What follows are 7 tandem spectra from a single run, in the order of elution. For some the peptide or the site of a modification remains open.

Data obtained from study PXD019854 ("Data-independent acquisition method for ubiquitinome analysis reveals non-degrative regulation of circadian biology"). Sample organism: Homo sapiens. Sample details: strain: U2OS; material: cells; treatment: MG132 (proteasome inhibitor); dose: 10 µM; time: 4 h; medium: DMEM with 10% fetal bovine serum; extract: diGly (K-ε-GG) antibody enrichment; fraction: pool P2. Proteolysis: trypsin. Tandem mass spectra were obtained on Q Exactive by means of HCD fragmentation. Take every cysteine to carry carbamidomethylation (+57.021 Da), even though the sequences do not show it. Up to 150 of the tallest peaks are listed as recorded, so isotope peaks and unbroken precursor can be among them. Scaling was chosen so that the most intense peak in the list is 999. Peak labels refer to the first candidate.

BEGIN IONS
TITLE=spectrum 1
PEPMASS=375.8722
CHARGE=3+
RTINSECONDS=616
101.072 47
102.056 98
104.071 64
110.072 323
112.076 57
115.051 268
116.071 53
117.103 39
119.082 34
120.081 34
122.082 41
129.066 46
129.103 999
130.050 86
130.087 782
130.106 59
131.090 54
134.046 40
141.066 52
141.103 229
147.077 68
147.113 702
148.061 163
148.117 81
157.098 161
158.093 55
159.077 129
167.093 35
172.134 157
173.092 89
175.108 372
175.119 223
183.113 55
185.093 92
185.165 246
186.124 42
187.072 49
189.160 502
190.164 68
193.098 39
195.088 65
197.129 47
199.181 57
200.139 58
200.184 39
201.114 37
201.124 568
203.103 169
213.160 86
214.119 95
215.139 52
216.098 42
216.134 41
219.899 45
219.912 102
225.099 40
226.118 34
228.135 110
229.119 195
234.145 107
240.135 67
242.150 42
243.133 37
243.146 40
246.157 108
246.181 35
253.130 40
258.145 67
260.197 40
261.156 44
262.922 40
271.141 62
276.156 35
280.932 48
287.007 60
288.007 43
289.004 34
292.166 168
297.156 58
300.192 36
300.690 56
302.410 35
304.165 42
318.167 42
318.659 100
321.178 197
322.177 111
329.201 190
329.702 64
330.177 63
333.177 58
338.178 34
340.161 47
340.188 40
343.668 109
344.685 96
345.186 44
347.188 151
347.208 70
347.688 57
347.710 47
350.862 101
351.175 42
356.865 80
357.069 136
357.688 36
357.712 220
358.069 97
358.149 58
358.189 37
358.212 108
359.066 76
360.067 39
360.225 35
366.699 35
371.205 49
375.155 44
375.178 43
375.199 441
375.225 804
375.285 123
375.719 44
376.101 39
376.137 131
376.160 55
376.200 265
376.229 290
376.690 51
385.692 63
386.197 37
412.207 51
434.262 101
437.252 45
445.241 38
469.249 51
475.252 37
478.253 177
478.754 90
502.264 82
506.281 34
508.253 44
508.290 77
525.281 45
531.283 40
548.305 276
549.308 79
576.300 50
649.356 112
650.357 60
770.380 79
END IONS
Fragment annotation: 110.072: imm. H | 129.103: y1-H2O | 130.087: y1-NH3 | 130.106: y1-H2O M+1 | 131.090: y1-NH3 M+1 | 147.113: y1 | 148.117: y1 M+1 | 246.181: y2 | 338.178: y8(3+) | 360.225: y3 | 385.692: y7(2+) | 386.197: y7(2+) M+1 | 475.252: y4 | 576.300: y5 | 770.380: y7
Matches:
#1 LK[GG]GHTDNVK (confidence 0.30)
Observed mass: 1124.595 Da

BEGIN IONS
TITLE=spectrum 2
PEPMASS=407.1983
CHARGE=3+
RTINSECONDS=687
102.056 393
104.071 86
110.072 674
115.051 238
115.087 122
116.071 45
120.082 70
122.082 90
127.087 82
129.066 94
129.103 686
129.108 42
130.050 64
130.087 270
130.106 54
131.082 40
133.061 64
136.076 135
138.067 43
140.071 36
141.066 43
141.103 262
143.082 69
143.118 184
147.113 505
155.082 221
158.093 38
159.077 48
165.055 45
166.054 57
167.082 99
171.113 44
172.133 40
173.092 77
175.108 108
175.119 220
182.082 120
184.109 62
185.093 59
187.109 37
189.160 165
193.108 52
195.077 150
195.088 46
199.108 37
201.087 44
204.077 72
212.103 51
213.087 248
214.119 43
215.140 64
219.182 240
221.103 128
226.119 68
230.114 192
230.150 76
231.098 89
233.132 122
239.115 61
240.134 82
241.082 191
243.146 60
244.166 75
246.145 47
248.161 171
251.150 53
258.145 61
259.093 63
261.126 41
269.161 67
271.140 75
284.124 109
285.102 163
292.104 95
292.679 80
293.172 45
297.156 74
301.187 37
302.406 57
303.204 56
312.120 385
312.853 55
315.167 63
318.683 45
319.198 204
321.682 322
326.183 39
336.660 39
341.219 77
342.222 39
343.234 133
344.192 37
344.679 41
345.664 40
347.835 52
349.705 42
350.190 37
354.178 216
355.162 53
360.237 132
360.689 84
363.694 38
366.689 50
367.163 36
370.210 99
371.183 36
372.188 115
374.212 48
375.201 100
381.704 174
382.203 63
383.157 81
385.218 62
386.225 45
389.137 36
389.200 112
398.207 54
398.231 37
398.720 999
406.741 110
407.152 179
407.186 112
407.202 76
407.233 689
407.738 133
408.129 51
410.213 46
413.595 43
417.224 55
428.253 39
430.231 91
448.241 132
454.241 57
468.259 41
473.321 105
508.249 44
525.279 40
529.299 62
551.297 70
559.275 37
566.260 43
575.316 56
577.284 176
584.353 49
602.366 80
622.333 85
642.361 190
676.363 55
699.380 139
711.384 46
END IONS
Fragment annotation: 102.056: a1 | 116.071: y2-NH3(2+) | 129.103: y1-H2O | 130.087: y1-NH3 | 147.113: y1 | 230.150: y2-H2O | 231.098: a2 | 241.082: b2-H2O | 248.161: y2 | 259.093: b2 | 301.187: y3-H2O | 312.120: b3-H2O | 319.198: y3 | 383.157: b4-H2O | 385.218: AAK[GG] internal | 407.202: parent(3+) | 410.213: y6(2+) | 430.231: y4-H2O | 448.241: y4 | 559.275: y5-H2O | 577.284: y5
Matches:
#1 EEAAK[GG]EEATK (confidence 0.98)
Explained intensity: 23%
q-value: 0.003
Observed mass: 1218.573 Da

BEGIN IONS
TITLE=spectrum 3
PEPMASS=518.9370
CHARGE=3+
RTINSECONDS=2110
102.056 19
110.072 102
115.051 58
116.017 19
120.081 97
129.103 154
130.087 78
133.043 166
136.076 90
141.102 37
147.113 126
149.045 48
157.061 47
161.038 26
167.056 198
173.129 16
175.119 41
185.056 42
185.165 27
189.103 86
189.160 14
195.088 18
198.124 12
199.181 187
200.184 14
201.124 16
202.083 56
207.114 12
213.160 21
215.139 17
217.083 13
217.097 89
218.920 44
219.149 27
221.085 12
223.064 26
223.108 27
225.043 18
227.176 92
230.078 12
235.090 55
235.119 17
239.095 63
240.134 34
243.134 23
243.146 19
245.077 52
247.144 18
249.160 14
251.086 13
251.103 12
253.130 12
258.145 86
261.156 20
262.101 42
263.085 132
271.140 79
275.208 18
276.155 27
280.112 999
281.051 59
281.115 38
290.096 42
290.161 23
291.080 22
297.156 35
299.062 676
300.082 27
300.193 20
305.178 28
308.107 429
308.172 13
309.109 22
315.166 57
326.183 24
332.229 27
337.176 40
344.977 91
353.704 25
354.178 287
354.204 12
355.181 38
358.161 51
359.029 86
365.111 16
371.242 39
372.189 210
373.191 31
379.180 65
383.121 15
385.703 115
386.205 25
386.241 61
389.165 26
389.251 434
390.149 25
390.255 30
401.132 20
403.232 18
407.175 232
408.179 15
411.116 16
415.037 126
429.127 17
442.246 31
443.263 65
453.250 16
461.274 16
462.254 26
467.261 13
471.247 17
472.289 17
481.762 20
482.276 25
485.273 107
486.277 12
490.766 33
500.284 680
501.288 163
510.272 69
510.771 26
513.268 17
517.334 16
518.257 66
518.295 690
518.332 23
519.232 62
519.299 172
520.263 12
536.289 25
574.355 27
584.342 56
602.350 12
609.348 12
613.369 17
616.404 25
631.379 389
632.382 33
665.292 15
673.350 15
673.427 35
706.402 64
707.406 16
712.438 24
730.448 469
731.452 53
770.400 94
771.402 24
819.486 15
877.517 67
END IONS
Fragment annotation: 102.056: imm. E | 110.072: imm. H | 129.103: y1-H2O | 130.087: y1-NH3 | 147.113: y1 | 185.056: b2-NH3 | 202.083: b2 | 300.082: b3-NH3 | 305.178: y4-CH4SO(2+) | 337.176: y4(2+) | 353.704: y5-CH4SO(2+) | 354.204: y5-CH4SO(2+) M+1 | 371.242: y2-H2O | 385.703: y5(2+) | 386.205: y5(2+) M+1 | 389.251: y2 | 390.255: y2 M+1 | 429.127: b4-NH3 | 442.246: y6(2+) | 472.289: y3-CH4SO | 536.289: y3 | 609.348: y4-CH4SO | 673.350: y4 | 706.402: y5-CH4SO | 707.406: y5-CH4SO M+1 | 770.400: y5 | 771.402: y5 M+1 | 819.486: y6-CH4SO
Matches:
#1 SNDELLLPHM[Oxidation]K[GG]K (confidence 0.85)
Explained intensity: 15%
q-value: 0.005
Observed mass: 1553.789 Da

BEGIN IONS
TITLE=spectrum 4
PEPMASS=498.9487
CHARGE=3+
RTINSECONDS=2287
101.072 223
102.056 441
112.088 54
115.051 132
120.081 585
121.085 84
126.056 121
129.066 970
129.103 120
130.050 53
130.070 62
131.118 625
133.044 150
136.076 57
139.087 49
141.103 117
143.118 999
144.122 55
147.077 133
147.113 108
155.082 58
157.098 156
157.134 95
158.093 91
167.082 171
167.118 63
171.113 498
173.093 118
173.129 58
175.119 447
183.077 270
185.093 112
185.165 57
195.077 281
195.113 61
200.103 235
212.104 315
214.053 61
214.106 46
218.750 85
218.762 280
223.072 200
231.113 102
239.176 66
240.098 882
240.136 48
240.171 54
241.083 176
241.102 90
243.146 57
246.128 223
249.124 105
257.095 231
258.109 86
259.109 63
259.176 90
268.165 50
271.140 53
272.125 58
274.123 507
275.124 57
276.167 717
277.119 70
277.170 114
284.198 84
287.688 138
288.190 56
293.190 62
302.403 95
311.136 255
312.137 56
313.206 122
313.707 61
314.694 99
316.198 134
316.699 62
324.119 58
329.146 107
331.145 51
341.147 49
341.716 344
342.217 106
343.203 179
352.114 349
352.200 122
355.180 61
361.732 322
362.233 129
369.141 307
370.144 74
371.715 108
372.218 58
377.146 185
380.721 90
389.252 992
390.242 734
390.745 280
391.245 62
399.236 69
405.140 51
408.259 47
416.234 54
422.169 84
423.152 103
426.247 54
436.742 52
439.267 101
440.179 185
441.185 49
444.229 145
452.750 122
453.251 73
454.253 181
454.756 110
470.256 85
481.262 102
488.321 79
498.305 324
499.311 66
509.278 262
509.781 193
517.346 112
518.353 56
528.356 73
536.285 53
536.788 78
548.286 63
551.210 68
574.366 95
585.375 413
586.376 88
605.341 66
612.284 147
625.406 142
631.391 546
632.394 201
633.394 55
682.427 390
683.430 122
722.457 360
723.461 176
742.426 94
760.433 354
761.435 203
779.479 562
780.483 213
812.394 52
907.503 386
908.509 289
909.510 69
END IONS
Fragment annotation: nothing assigned
Matches: no confident match
Observed mass: 1493.824 Da

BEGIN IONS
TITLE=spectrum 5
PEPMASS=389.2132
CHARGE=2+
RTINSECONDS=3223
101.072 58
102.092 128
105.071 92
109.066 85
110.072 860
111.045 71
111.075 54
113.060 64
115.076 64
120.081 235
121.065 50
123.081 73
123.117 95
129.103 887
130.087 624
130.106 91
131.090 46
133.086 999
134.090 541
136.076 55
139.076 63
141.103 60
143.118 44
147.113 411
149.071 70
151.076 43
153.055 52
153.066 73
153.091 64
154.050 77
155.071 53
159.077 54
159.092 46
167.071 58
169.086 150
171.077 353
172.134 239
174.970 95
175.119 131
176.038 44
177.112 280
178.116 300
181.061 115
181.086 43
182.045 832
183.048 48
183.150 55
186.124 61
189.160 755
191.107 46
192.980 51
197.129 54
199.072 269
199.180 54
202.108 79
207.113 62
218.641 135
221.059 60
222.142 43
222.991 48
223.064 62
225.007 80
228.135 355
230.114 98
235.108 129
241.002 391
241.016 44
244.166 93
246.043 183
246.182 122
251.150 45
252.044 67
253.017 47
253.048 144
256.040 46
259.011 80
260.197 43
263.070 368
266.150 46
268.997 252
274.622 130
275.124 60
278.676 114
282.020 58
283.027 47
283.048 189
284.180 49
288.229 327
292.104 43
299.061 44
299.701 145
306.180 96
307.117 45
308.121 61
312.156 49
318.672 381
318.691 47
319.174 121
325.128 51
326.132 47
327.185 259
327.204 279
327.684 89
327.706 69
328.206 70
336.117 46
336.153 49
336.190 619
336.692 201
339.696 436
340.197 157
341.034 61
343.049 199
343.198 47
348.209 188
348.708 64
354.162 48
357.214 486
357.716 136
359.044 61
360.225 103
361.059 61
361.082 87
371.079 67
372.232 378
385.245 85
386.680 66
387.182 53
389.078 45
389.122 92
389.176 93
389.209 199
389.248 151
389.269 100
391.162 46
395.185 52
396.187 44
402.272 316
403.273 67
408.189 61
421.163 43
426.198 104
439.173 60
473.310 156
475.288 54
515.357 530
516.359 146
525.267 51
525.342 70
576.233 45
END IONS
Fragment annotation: 129.103: y1-H2O | 130.087: y1-NH3 | 130.106: y1-H2O M+1 | 131.090: y1-NH3 M+1 | 147.113: y1 | 199.072: b2-CH4SO | 260.197: y2 | 263.070: b2 | 312.156: b3-CH4SO | 357.214: parent-CH4SO(2+) | 357.716: parent-CH4SO(2+) M+1 | 385.245: y4-NH3 | 389.209: parent(2+) | 402.272: y4 | 403.273: y4 M+1 | 515.357: y5 | 516.359: y5 M+1
Matches:
#1 DM[Oxidation]LAALK (confidence 0.35)
Observed mass: 776.412 Da

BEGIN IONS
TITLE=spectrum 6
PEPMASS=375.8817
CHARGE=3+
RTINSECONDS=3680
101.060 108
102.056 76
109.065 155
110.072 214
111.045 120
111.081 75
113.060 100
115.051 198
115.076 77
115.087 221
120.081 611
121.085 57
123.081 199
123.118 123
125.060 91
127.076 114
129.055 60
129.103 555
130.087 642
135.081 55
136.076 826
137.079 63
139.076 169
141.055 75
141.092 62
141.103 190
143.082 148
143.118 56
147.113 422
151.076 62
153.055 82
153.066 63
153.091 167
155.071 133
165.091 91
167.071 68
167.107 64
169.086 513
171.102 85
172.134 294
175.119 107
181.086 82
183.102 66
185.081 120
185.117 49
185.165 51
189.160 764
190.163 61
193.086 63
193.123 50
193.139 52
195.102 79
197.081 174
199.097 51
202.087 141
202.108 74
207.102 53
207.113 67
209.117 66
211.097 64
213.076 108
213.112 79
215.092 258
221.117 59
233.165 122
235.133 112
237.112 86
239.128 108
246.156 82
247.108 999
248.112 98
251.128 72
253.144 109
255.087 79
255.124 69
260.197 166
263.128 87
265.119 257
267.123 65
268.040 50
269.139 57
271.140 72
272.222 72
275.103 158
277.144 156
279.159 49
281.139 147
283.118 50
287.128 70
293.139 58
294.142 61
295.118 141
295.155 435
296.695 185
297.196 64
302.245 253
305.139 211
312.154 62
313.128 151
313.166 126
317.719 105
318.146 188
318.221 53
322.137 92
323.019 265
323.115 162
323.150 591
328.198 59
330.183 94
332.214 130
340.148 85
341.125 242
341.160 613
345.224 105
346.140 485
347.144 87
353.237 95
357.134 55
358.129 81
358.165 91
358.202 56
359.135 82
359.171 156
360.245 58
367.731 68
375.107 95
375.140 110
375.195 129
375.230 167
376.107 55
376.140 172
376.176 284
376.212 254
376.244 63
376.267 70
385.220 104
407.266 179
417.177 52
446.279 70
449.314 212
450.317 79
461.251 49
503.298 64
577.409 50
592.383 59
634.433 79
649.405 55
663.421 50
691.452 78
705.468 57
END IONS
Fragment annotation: 102.056: imm. E | 120.081: imm. F | 121.085: imm. F M+1 | 129.103: y1-H2O | 130.087: y1-NH3 | 147.113: y1 | 260.197: y2 | 296.695: y5(2+) | 297.196: y5(2+) M+1 | 332.214: y6(2+) | 592.383: y5 | 663.421: y6
Matches:
#1 SVFEAFGKIK (confidence 0.40)
Observed mass: 1124.623 Da

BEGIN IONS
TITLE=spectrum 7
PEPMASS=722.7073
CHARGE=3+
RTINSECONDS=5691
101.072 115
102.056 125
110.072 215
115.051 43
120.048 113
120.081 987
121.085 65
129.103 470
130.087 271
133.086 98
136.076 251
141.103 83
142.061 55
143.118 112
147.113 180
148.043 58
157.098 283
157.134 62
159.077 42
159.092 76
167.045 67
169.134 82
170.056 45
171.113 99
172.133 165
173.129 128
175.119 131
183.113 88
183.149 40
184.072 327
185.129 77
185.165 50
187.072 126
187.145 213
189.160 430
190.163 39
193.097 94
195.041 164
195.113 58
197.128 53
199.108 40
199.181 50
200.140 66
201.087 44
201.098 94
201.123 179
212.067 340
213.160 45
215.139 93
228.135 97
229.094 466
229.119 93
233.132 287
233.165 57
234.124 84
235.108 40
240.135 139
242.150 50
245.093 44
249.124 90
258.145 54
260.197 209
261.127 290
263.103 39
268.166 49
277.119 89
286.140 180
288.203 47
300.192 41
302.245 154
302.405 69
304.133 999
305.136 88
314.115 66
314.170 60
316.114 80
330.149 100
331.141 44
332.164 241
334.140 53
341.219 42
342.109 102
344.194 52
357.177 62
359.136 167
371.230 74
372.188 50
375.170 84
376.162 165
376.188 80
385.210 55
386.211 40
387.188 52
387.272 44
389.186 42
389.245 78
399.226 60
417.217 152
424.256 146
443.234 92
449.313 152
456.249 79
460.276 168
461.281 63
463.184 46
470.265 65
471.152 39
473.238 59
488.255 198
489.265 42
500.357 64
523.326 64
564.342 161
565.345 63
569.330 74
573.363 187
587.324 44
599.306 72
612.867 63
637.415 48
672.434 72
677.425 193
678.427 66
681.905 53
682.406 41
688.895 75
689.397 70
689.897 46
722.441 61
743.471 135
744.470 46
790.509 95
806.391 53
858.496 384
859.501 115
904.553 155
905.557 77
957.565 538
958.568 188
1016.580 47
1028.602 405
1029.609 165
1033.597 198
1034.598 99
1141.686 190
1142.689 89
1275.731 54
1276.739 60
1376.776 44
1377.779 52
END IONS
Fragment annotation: nothing assigned
Matches: not identified
Observed mass: 2165.100 Da